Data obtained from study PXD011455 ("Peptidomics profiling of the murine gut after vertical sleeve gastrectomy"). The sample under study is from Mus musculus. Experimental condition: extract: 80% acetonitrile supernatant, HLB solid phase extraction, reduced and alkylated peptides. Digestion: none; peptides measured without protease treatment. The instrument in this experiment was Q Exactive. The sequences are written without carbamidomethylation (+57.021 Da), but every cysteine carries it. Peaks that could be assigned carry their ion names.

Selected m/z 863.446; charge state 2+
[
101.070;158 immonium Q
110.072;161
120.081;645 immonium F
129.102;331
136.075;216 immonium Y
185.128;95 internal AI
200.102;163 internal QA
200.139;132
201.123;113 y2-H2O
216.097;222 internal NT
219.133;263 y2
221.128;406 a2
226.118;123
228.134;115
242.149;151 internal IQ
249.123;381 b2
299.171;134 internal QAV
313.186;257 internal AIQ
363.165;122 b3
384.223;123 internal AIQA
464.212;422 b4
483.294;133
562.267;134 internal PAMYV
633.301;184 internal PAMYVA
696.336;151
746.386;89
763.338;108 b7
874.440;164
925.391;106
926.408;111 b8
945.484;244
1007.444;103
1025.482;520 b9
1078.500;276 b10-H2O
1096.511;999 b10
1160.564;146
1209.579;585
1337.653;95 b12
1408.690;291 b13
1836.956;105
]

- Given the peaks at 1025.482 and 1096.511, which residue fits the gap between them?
  Measured gap 71.029 versus residue mass 71.037: a match to alanine (A).

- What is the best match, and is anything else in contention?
  TFNTPAMYVAIQAVLS
Probability: 0.99

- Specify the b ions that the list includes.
  b2, b3, b4, b7, b8, b9, b10, b12 and b13.

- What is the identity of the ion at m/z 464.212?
  The ion b4 accounts for m/z 464.212: the first 4 residues (TFNT), charge 1+.

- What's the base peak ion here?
  The peak at m/z 1096.511 belongs to b10, i.e. the first 10 residues (TFNTPAMYVA), charge 1+.

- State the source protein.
  Actin, cytoplasmic 2 (Actg1, P63260), residues 126 to 141; the same sequence is also encoded elsewhere (other genes: 1).